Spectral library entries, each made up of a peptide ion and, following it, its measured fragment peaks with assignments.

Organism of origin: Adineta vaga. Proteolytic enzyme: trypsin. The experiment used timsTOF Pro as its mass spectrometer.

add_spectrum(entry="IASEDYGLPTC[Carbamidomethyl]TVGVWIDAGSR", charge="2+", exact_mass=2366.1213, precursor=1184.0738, peaks=[
    (262.150, 1, "y2"),
    (390.212, 1, "y4"),
    (505.235, 3, "y5"),
    (516.231, 3, "b5"),
    (566.210, 2),
    (618.322, 2, "y6"),
    (633.327, 1),
    (647.264, 1),
    (651.297, 1, "a6"),
    (661.283, 1, "b6-H2O"),
    (679.295, 3, "b6"),
    (686.336, 2),
    (708.322, 1, "a7"),
    (718.307, 2, "b7-H2O"),
    (736.317, 9, "b7"),
    (758.336, 3),
    (778.361, 1),
    (804.399, 15, "y7"),
    (807.431, 1),
    (816.411, 1, "y15 2+"),
    (821.405, 4, "a8"),
    (831.386, 8, "b8-H2O"),
    (849.399, 22, "b8"),
    (903.466, 2, "y8"),
    (960.494, 6, "y9"),
    (1047.500, 2, "b10"),
    (1059.560, 2, "y10"),
    (1162.598, 1),
    (1518.739, 10, "y14"),
    (1643.806, 1),
    (1851.922, 1, "y17"),
    (1945.002, 1),
    (2183.008, 2, "y20"),
    (2349.119, 5),
    (2367.129, 100, "prec"),
    (2371.040, 4),
    (3547.017, 1),
    (4738.861, 1),
    (5000.000, 10)
])
Reliability: 99%

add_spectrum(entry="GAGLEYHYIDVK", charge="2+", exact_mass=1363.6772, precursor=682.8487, peaks=[
    (246.180, 10, "y2"),
    (271.176, 8),
    (273.132, 7),
    (387.202, 9),
    (400.225, 12),
    (428.216, 7, "b5"),
    (430.177, 7),
    (529.244, 22, "int(HYID)"),
    (533.765, 6, "y8 2+"),
    (546.271, 4),
    (563.279, 7),
    (573.271, 4, "b6-H2O"),
    (581.271, 4),
    (590.308, 11, "y9 2+"),
    (600.276, 6),
    (618.821, 12, "y10 2+"),
    (619.320, 13, "y10 2+ iso1"),
    (637.353, 19, "y5"),
    (654.335, 5, "y11 2+"),
    (655.330, 6),
    (692.301, 10),
    (728.342, 16, "b7"),
    (736.352, 4),
    (763.339, 5),
    (774.413, 34, "y6"),
    (822.365, 5),
    (863.395, 8),
    (891.399, 22, "b8"),
    (908.465, 11),
    (937.486, 30, "y7"),
    (991.446, 8),
    (1004.472, 4, "b9"),
    (1005.489, 6),
    (1066.522, 28, "y8"),
    (1119.513, 41, "b10"),
    (1218.567, 11, "b11"),
    (1236.636, 10, "y10"),
    (1329.643, 4),
    (1347.675, 14),
    (1364.687, 100, "prec")
])
Reliability: 99%

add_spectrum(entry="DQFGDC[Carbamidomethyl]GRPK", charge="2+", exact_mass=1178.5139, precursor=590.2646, peaks=[
    (227.067, 3, "b2-NH3"),
    (244.094, 12, "b2"),
    (244.167, 2, "y2"),
    (391.163, 3, "b3"),
    (457.289, 9, "y4"),
    (523.741, 11, "y9-H2O 2+"),
    (546.210, 4),
    (563.214, 2, "b5"),
    (581.256, 5, "prec-H2O 2+"),
    (600.292, 4, "y5-NH3"),
    (617.320, 32, "y5"),
    (661.274, 5),
    (693.279, 5),
    (714.324, 3),
    (732.346, 21, "y6"),
    (771.346, 8),
    (789.317, 3),
    (789.368, 100, "y7"),
    (789.404, 3),
    (804.309, 2),
    (808.340, 5),
    (865.346, 2),
    (918.413, 7),
    (929.433, 3),
    (936.365, 6, "b8"),
    (936.437, 98, "y8"),
    (946.422, 2),
    (994.388, 2),
    (1028.460, 3),
    (1046.473, 24),
    (1064.497, 6, "y9"),
    (1074.473, 4),
    (1085.451, 4),
    (1100.497, 8),
    (1144.486, 6),
    (1161.504, 9),
    (1179.524, 54, "prec"),
    (2949.810, 18),
    (4578.936, 2),
    (5000.000, 7)
])
Reliability: 99%